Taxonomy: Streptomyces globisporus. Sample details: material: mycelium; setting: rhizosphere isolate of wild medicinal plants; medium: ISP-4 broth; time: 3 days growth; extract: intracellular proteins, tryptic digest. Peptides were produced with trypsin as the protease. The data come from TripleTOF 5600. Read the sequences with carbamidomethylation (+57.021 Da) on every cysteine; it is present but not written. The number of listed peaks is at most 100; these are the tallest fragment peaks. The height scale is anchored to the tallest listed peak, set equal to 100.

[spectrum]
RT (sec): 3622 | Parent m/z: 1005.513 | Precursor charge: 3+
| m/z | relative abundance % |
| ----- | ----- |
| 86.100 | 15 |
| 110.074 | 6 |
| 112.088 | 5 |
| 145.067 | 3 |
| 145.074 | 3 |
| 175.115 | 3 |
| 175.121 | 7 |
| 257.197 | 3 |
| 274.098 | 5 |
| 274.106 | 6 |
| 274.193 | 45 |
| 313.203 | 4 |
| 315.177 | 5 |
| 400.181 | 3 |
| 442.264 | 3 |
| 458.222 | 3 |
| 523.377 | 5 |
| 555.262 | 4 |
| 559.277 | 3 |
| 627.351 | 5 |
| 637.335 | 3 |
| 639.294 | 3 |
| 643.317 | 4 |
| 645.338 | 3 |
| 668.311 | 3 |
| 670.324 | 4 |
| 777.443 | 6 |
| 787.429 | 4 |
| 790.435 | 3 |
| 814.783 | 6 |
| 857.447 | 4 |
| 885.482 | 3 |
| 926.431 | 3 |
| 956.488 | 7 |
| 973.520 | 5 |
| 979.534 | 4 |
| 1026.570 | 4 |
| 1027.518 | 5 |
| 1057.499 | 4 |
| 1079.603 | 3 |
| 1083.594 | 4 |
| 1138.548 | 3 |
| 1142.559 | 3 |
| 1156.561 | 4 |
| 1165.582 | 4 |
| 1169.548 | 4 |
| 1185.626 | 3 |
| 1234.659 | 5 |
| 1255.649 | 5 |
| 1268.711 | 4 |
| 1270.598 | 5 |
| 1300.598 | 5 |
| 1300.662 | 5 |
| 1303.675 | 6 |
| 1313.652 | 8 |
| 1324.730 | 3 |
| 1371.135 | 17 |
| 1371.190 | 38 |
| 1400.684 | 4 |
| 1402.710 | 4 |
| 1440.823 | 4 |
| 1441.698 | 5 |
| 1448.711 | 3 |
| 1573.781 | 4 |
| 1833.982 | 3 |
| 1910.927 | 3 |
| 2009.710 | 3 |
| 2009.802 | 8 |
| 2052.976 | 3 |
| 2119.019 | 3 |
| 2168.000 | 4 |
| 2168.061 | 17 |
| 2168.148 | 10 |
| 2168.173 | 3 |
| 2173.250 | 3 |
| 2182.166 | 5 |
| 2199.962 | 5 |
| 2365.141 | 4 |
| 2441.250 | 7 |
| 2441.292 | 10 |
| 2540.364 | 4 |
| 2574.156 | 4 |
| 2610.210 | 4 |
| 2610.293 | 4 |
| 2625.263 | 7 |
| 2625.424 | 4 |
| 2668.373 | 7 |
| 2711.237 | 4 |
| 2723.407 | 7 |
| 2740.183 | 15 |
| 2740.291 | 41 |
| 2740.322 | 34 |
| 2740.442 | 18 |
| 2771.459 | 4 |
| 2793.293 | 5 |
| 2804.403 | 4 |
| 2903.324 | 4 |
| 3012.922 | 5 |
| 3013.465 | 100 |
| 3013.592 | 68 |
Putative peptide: SGELADLELEIRDSLSELAAEIRDDVR
Est. probability: 90%
Modified residues: none
Calculated mass: 3013.5204 Da
Explained intensity: 23%
Bonds covered: 8 of 26
Order not fixed by the main ion series: S1-E3, L4-A5, D6-E10, I11-D13, S14-A19, A20-D24
Peak annotations:
mz,ion
274.19,y2
1371.19,b25²⁺
86.10,Imm-L/I
1313.65,b24²⁺
2723.41,y24-H2O
956.49,y8-NH3
175.12,y1
274.11,b3
1441.70,b13
973.52,y8
112.09,Imm-R-NH3
1027.52,y9-NH3
2182.17,y19-H2O
2610.29,y23-H2O
787.43,y14²⁺
979.53,y17²⁺
643.32,y5-NH3
1057.50,b10
458.22,b5